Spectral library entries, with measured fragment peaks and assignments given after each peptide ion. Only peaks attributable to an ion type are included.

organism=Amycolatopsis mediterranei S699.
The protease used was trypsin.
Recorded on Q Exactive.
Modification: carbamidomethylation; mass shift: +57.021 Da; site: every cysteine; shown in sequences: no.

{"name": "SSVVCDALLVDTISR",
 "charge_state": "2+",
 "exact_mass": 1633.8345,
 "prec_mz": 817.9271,
 "peaks": {"175.119": [15, "y1"], "256.127": [77, "b3-H2O"], "274.139": [20, "b3"], "476.282": [16, "y4"], "591.307": [17, "y5"], "690.381": [21, "y6"], "803.457": [78, "y7"], "916.543": [24, "y8"], "987.573": [25, "y9"], "1102.607": [55, "y10"], "1262.644": [100, "y11"], "1361.696": [26, "y12"]}}
Conf.: 0.99